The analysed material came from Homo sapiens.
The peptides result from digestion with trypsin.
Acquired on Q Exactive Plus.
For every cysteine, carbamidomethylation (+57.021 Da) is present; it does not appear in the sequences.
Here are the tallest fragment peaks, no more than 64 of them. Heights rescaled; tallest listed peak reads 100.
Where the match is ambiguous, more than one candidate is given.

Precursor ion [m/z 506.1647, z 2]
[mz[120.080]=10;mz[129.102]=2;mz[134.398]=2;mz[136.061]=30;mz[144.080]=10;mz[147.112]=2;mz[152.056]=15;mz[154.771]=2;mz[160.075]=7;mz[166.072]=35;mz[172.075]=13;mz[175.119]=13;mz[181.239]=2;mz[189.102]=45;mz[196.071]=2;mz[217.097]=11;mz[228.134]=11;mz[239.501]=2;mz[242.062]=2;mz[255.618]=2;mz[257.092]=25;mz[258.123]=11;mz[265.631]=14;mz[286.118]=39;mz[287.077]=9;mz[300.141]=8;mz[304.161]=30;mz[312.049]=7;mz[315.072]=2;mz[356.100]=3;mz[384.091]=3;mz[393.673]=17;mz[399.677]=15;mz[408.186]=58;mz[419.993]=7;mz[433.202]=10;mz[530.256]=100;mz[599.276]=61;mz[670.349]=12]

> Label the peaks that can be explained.
  175.119 y(1)
  304.161 y(2)
  433.202 y(3)
  530.256 y(4)
  265.631 y(4)(2+)
  315.072 b(2)
  599.276 y(5)-98
  300.141 y(5)-98(2+)
  217.097 b(2)-98
  384.091 b(3)-98
  287.077 a(2)
  120.080 immonium F

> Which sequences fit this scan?
1. S[Phospho]FS[Phospho]PEER (0.99)

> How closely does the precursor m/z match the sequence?
Compared with the calculated m/z (506.1647), the error amounts to +0.1 ppm.